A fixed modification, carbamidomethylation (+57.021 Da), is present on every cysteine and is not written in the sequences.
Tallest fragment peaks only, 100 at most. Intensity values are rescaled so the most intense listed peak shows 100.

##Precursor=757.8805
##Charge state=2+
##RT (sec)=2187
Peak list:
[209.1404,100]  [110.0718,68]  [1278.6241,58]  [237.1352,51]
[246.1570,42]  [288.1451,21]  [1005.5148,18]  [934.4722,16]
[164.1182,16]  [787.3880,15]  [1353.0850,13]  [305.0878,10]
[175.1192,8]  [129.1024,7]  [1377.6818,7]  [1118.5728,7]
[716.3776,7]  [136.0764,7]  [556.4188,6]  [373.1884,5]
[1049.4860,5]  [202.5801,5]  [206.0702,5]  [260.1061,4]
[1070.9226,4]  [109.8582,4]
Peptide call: HVCLAFAGLNADAR
Probability correct: 0.99
PTMs: only the fixed ones; Chemical formula: C65H103N21O19S; Calculated mass: 1513.7460 Da; Matched intensity: 76%; Bond coverage: 7 of 13; Protein match: Proteasome component PRE6 (SMACR_02203, A0A8S8ZSW6); Protein's organism: Sordaria macrospora
Fragment annotation:
- 110.0718: immonium H
- 175.1192: y1
- 209.1404: a2
- 237.1352: b2
- 246.1570: y2
- 260.1061: int. VC
- 373.1884: int. VCL
- 716.3776: y7
- 934.4722: y9
- 1005.5148: y10
- 1278.6241: y12
- 1377.6818: y13

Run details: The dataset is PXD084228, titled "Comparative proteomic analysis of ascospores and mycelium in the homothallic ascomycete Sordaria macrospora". Species of origin: Sordaria macrospora. Sample details: genotype: wild type; medium: SWG medium. Digestion was done with trypsin. How were the spectra acquired? On Q Exactive HF, using HCD.